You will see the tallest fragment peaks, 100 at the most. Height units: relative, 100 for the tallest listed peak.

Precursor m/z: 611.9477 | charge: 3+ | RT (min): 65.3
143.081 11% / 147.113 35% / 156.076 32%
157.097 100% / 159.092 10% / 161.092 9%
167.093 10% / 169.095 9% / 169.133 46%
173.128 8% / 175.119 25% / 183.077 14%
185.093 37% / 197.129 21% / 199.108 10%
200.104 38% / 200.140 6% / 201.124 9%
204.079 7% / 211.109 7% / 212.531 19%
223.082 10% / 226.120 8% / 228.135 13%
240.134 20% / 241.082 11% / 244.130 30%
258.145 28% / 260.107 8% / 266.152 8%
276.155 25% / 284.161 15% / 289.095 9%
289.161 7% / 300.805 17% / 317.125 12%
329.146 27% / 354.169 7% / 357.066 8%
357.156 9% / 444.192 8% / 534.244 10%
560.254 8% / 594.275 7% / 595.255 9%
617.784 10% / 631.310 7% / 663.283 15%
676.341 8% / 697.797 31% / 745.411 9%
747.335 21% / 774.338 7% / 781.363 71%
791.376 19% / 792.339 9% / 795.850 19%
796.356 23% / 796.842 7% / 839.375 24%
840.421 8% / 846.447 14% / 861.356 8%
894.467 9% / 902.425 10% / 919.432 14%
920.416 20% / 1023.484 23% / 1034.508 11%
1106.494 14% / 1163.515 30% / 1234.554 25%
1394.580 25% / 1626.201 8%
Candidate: GVSPVC[Carbamidomethyl]AGWEKEEEEK
Confidence: 0.99
Error: -2.1 ppm
Explained intensity: 55%
Bond coverage: 13 of 15
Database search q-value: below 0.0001
Source protein: Cx9C motif-containing protein 4 (Cmc4, A6KNC3)
Taxon: Rattus norvegicus
What each peak is: 147.113 -> y1, 157.097 -> b2, 159.092 -> W immonium, 169.133 -> int. PV-CO, 185.093 -> int. SP, 197.129 -> int. PV, 226.120 -> b3-H2O, 244.130 -> b3, 258.145 -> y2-H2O, 260.107 -> int. VC[Carbamidomethyl], 266.152 -> int. VSP-H2O, 276.155 -> y2, 284.161 -> int. VSP, 289.095 -> int. C[Carbamidomethyl]AG, 357.156 -> int. PVC[Carbamidomethyl], 444.192 -> int. SPVC[Carbamidomethyl], 534.244 -> y4, 617.784 -> y10²⁺, 663.283 -> y5, 697.797 -> y11²⁺, 747.335 -> y12²⁺, 774.338 -> y6-NH3, 791.376 -> y6, 795.850 -> y13²⁺, 796.356 -> y13²⁺ 13C, 839.375 -> y14²⁺, 902.425 -> y7-H2O, 920.416 -> y7, 1106.494 -> y8, 1163.515 -> y9, 1234.554 -> y10, 1394.580 -> y11

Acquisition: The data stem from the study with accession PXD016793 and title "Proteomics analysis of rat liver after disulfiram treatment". Derived from Rattus norvegicus. Sample details: strain: Sprague-Dawley; material: liver; treatment: none (standard diet alone); dose: 0 mg/kg body weight; medium: standard diet; time: 12 weeks. Protein cleavage by trypsin. Fragmentation: HCD; instrument: Q Exactive.